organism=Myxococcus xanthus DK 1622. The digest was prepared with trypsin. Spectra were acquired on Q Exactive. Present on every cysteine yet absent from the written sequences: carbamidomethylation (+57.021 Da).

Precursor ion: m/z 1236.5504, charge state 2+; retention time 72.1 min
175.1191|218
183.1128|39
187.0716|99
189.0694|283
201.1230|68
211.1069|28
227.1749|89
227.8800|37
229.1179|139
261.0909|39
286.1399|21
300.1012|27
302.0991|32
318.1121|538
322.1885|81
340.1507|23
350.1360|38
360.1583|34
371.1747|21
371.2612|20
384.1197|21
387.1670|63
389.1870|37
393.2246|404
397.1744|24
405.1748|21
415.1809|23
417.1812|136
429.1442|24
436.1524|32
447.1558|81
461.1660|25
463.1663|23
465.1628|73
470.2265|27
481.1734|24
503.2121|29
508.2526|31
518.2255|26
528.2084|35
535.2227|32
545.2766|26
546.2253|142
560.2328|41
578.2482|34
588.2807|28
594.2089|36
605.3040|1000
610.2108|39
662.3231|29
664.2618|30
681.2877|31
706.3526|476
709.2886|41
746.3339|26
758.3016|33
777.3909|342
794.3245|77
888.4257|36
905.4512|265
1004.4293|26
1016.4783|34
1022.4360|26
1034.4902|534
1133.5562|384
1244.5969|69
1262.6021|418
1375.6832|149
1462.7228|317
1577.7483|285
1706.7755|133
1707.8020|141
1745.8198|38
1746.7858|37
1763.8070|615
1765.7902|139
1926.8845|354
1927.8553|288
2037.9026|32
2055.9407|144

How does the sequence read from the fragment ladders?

Precursor neutral mass is 2471.086 Da (m/z 1236.5504, charge state 2+).

The y ions, taken from the C-terminus, build up from water plus a proton (19.018):
y1 175.1191: +156.1013 = R
y2 322.1885: +147.0694 = F
y3 393.2246: +71.0361 = A
y4 508.2526: +115.0280 = D
y5 605.3040: +97.0514 = P
y6 706.3526: +101.0486 = T
y7 777.3909: +71.0383 = A
y8 905.4512: +128.0603 = Q
y9 1034.4902: +129.0390 = E
y10 1133.5562: +99.0660 = V
y11 1262.6021: +129.0459 = E
y12 1375.6832: +113.0811 = L/I
y13 1462.7228: +87.0396 = S
y14 1577.7483: +115.0255 = D
y15 1706.7755: +129.0272 = E
y16 1763.8070: +57.0315 = G
y17 1926.8845: +163.0775 = Y
Last y -> MH+ (whole peptide): 545.21 = a gap (residues unknown)

Beginning at a proton (1.007), read the b ions from the N-terminus:
b2 189.0694: +188.0621 = a gap that fits G + M, or S + T (order open)
b3 318.1121: +129.0427 = E
b4 417.1812: +99.0691 = V
b5 546.2253: +129.0441 = E
b6 709.2886: +163.0633 = Y

Sequence with mass gaps: (188.0621 Da)EVEYGEDSLEVEQATPDAFR. Each L may be isoleucine.

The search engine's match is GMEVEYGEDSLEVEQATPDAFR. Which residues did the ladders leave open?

GM accounts for the 188.0621 gap (calc. 188.062).
Whole peptide: calculated 2471.080 Da, measured 2471.086.

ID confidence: high, 99%
Ion assignments:
- 605.3040: y5
- 1763.8070: y16
- 318.1121: b3
- 1034.4902: y9
- 706.3526: y6
- 1262.6021: y11
- 393.2246: y3
- 1133.5562: y10
- 1926.8845: y17
- 777.3909: y7
- 1462.7228: y13
- 1577.7483: y14
- 189.0694: b2
- 905.4512: y8
- 175.1191: y1
- 1375.6832: y12
- 546.2253: b5
- 229.1179: internal EV
- 417.1812: b4
- 1706.7755: y15
- 187.0716: internal GE
- 322.1885: y2
- 465.1628: internal YGED
- 1244.5969: y11-18
- 201.1230: internal SL
- 709.2886: b6
- 183.1128: internal SL-18
- 261.0909: internal ME
- 350.1360: internal EYG
- 1746.7858: y16-17
- 389.1870: a4
- 888.4257: y8-17
- 528.2084: b5-18
- 360.1583: internal MEV
- 1016.4783: y9-18
- 302.0991: internal GED
- 2037.9026: y18-18
- 681.2877: a6
- 508.2526: y4
- 211.1069: internal EV-18
- 588.2807: y5-17
- 300.1012: b3-18
- 518.2255: a5